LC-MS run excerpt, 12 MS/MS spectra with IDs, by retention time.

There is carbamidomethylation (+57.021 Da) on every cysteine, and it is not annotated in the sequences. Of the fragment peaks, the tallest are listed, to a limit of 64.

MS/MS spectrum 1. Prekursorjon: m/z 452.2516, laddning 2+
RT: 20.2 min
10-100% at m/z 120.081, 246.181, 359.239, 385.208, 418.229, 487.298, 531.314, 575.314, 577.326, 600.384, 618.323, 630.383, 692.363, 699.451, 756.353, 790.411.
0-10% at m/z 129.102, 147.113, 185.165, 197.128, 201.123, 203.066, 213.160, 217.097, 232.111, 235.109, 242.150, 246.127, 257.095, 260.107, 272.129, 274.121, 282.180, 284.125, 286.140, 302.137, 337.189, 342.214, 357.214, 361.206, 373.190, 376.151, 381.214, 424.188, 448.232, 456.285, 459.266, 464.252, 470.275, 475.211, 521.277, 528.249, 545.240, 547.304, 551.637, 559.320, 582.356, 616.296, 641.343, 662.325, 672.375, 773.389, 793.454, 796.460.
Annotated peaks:
147.113	y1+
246.181	y2+
361.206	y3+
418.229	y4+
531.314	y5+
630.383	y6+
790.411	y7+
274.121	b2+
373.190	b3+
129.102	y1-H2O+
773.389	y7-NH3+
246.127	a2+
286.140	internal LGD
385.208	internal VLGD
Call: ICVLGDVK
Chance of being right: 0.99
Calculated mass: 902.4895 Da
Matched intensity: 36%
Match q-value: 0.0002

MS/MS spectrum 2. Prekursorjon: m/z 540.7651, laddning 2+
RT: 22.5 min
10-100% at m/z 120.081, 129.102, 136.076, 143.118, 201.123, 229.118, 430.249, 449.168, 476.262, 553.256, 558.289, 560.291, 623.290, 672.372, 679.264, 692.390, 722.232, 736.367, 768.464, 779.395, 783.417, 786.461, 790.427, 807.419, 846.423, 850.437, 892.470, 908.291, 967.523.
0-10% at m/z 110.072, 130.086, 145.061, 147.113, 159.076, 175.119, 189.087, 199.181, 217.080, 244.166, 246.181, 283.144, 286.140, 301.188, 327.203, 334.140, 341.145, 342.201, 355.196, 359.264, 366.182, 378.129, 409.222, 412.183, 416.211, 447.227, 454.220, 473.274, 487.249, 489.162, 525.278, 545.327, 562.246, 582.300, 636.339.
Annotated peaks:
147.113	y1+
246.181	y2+
359.264	y3+
545.327	y5+
692.390	y6+
807.419	y7+
145.061	b2+
129.102	y1-H2O+
130.086	y1-NH3+
120.081	F immonium
Call: SGEDFDAIVK
Chance of being right: 0.90
Calculated mass: 1079.5135 Da
Matched intensity: 14%
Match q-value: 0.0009

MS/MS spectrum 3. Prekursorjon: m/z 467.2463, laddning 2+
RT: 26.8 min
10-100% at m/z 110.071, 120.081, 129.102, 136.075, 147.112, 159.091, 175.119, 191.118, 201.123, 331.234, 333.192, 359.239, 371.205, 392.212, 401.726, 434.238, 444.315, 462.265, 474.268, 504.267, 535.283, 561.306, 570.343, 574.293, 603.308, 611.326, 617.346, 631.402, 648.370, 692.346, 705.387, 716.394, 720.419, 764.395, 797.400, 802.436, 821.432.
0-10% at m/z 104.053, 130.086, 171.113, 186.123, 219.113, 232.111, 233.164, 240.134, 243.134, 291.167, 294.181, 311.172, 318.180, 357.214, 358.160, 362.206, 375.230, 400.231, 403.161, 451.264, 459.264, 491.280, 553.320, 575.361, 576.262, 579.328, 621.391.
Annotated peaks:
147.112	y1+
333.192	y2+
434.238	y3+
535.283	y4+
648.370	y5+
705.387	y6+
802.436	y7+
401.726	y7++
129.102	y1-H2O+
130.086	y1-NH3+
104.053	M immonium
159.091	W immonium
Call: MPGLTTWK
Chance of being right: 0.99
Calculated mass: 932.4790 Da
Matched intensity: 21%
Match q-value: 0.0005

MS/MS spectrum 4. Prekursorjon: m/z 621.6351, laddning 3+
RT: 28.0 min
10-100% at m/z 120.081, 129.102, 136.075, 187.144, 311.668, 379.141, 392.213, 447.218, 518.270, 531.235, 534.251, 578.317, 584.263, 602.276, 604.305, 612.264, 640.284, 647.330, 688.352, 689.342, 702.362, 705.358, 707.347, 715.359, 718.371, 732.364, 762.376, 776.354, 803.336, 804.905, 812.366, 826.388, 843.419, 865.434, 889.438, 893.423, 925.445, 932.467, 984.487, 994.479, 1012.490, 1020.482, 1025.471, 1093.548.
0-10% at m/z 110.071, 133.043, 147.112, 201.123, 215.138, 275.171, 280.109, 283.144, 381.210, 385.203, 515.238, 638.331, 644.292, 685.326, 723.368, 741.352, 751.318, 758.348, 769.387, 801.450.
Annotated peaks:
147.112	y1+
381.210	y3+
518.270	y4+
776.354	y6+
889.438	y7+
1020.482	y8+
531.235	b5+
602.276	b6+
715.359	b7+
843.419	b8+
129.102	y1-H2O+
201.123	y2-NH3+
758.348	y6-H2O+
584.263	b6-H2O+
826.388	b8-NH3+
110.071	H immonium
136.075	Y immonium
Call: KASDEALQMIEEHYAK
Chance of being right: 0.99
Calculated mass: 1861.8880 Da
Matched intensity: 23%
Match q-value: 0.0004

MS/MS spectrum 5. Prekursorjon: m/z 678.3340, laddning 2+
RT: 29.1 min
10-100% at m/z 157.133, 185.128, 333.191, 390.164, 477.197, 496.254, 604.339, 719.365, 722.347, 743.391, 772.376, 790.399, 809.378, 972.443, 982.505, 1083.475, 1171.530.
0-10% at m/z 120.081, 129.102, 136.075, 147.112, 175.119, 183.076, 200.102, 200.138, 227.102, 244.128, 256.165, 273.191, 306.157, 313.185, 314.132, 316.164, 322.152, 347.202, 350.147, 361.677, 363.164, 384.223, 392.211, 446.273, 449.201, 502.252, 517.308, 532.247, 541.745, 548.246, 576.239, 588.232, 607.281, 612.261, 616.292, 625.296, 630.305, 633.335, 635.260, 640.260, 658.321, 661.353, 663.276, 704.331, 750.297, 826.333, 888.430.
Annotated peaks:
147.112	y1+
333.191	y2+
496.254	y3+
625.296	y4+
722.347	y5+
361.677	y5++
809.378	y6+
972.443	y7+
1171.530	y9+
185.128	b2+
256.165	b3+
384.223	b4+
129.102	y1-H2O+
316.164	y2-NH3+
607.281	y4-H2O+
704.331	y5-H2O+
1083.475	y8-NH3+
541.745	y8-H2O++
157.133	a2+
200.102	internal AQ
227.102	internal PE
313.185	internal LAQ
314.132	internal SPE
322.152	internal YW-CO
350.147	internal YW
363.164	internal AQY
390.164	internal PEY
477.197	internal YSPE
576.239	internal PEYW
136.075	Y immonium
Call: ALAQYSPEYWK
Chance of being right: 0.99
Calculated mass: 1354.6558 Da
Matched intensity: 72%
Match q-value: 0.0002

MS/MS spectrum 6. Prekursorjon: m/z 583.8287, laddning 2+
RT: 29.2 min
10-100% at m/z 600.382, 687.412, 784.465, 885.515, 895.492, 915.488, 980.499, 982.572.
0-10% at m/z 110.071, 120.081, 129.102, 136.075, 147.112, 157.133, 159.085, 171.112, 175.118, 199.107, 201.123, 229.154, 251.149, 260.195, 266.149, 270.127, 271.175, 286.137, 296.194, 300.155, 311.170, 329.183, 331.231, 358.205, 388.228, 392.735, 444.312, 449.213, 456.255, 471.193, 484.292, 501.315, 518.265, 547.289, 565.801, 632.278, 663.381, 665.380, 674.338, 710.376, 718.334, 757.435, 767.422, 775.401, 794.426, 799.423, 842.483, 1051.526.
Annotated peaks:
175.118	y1+
388.228	y4+
501.315	y5+
600.382	y6+
687.412	y7+
784.465	y8+
392.735	y8++
885.515	y9+
982.572	y10+
484.292	y5-NH3+
171.112	internal PT-CO
199.107	internal PT
286.137	internal TPS
Call: (ac)-AAPTPSVLAAAR
Chance of being right: 0.99
Calculated mass: 1165.6455 Da
Matched intensity: 60%
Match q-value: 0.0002

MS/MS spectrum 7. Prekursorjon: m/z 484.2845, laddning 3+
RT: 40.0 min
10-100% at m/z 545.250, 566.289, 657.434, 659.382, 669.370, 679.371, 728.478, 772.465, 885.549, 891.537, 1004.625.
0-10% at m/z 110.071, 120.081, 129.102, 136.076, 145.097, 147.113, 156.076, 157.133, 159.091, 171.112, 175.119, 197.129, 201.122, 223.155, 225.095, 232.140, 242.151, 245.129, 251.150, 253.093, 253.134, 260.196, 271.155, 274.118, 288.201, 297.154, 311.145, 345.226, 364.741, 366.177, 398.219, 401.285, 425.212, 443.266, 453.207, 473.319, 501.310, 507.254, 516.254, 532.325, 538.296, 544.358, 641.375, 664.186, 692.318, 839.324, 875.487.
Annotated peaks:
175.119	y1+
288.201	y2+
501.310	y4+
659.382	y6+
772.465	y7+
885.549	y8+
669.370	y12++
201.122	b2+
566.289	b5+
679.371	b6+
641.375	y6-H2O+
538.296	a5+
171.112	internal IG
223.155	internal HL-CO
225.095	internal DH-CO
251.150	internal HL
253.093	internal DH
366.177	internal LDH
453.207	internal SLDH
110.071	H immonium
Call: LSLDHLIGTNVLR
Chance of being right: 0.99
Calculated mass: 1449.8304 Da
Matched intensity: 65%
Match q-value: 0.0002

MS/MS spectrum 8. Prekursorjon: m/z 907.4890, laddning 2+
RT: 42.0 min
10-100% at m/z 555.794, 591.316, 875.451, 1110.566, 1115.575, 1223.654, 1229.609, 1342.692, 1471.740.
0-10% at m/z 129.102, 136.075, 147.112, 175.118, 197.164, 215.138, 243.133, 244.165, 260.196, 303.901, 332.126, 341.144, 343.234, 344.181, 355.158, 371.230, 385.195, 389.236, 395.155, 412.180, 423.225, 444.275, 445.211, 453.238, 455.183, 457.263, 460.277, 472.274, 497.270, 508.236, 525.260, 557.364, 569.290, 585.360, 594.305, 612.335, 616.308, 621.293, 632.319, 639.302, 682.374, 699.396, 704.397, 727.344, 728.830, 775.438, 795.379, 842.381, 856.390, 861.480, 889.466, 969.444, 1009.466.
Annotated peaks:
147.112	y1+
260.196	y2+
389.236	y3+
460.277	y4+
591.316	y5+
704.397	y6+
775.438	y7+
889.466	y8+
1115.575	y10+
1229.609	y11+
1342.692	y12+
1471.740	y13+
343.234	b3+
472.274	b4+
585.360	b5+
699.396	b6+
1110.566	b10+
555.794	b10++
1223.654	b11+
612.335	b11++
129.102	y1-H2O+
371.230	y3-H2O+
682.374	b6-NH3+
557.364	a5+
215.138	internal TL
243.133	internal LE
332.126	internal MAE
341.144	internal NPE
344.181	internal TLE
412.180	internal PENA
445.211	internal IMAE
457.263	internal TLEI
Call: KTLEINPENAIMAELK
Chance of being right: 0.99
Calculated mass: 1812.9655 Da
Matched intensity: 77%
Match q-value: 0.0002

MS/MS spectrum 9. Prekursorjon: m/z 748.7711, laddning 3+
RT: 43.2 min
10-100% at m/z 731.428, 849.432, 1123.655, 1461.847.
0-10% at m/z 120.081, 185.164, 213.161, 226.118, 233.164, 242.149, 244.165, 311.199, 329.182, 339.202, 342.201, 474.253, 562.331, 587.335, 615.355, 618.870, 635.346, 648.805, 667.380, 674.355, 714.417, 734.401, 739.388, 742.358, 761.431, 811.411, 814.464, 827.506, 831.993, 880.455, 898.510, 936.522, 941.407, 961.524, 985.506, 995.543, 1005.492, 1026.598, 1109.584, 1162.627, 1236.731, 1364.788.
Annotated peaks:
615.355	y6+
714.417	y7+
827.506	y8+
1026.598	y10+
1123.655	y11+
562.331	y11++
1236.731	y12+
618.870	y12++
1364.788	y14+
1461.847	y15+
731.428	y15++
213.161	b2+
342.201	b3+
185.164	a2+
226.118	internal PGA
242.149	internal IQ
329.182	internal IQS
339.202	internal LPGA
Call: VLEIQSLPGALPAQLVRPSAGK
Chance of being right: 0.90
Calculated mass: 2243.3002 Da
Matched intensity: 74%
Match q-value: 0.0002

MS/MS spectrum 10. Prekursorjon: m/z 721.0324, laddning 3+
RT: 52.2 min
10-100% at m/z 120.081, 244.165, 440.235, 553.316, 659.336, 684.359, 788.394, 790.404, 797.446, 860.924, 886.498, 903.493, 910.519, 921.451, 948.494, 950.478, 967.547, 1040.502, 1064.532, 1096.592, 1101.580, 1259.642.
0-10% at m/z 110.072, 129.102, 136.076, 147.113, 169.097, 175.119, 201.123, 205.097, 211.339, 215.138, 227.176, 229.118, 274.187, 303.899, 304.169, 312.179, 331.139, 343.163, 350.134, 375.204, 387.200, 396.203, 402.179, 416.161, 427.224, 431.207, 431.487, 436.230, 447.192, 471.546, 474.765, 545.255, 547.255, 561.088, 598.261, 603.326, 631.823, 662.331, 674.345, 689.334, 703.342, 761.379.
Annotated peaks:
175.119	y1+
312.179	y2+
440.235	y3+
553.316	y4+
684.359	y5+
797.446	y6+
910.519	y7+
967.547	y8+
1096.592	y9+
1259.642	y10+
950.478	y16++
205.097	b2+
447.192	b5+
201.123	internal VE-CO
227.176	internal LL
229.118	internal VE
343.163	internal NVE
350.134	internal YEG
110.072	H immonium
120.081	F immonium
136.076	Y immonium
Call: FGGNANVELYEGLLMLQHR
Chance of being right: 0.99
Calculated mass: 2160.0786 Da
Matched intensity: 56%
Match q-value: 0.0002

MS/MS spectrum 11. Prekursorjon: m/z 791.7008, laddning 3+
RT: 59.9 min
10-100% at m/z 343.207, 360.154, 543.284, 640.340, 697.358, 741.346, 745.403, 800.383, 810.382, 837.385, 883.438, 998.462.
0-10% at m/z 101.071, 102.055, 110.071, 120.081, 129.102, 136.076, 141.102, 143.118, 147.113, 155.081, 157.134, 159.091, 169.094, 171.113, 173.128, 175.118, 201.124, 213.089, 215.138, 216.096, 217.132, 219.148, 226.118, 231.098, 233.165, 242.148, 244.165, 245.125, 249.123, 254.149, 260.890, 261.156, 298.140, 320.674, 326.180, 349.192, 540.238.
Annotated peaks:
175.118	y1+
343.207	y3+
543.284	y5+
640.340	y6+
320.674	y6++
697.358	y7+
883.438	y8+
998.462	y9+
261.156	b2+
326.180	y3-NH3+
810.382	b7-H2O+
233.165	a2+
143.118	internal LG-CO
155.081	internal GP
171.113	internal LG
217.132	internal PF-CO
226.118	internal GPA
245.125	internal PF
249.123	internal TF
298.140	internal PAE
360.154	internal PFD
102.055	E immonium
120.081	F immonium
159.091	W immonium
Call: FLGTFDFSSEPFDWGPAEPAR
Chance of being right: 0.90
Calculated mass: 2372.0750 Da
Matched intensity: 78%
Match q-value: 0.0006

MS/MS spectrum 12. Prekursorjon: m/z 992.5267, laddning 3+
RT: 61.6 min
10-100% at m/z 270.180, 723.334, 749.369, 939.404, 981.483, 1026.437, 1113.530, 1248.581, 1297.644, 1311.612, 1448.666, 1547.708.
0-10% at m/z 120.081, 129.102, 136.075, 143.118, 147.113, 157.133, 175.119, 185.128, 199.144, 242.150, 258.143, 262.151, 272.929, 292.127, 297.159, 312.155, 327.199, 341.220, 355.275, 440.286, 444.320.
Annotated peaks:
147.113	y1+
723.334	y6+
939.404	y8+
1026.437	y9+
1311.612	y12+
1448.666	y13+
981.483	y18++
199.144	b2+
270.180	b3+
440.286	b5+
129.102	y1-H2O+
258.143	y2-H2O+
157.133	internal AI-CO
185.128	internal AI
242.150	internal AIG
292.127	internal GSF
341.220	internal VAIG
120.081	F immonium
Call: VVAIGIGGSFLGPLFVHTALSTDSSCIEK
Chance of being right: 0.90
Calculated mass: 2974.5474 Da
Matched intensity: 60%
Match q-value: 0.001

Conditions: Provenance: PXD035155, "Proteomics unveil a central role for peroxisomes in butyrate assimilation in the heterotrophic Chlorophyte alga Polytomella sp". Origin (species): Polytomella sp. SAG 198.80. The sample: strain: SAG 198.80; material: cells; medium: HBP medium with butyrate (1 gC/L); time: exponential growth phase. Proteolysis: trypsin. Note that the instrument was Q Exactive HF.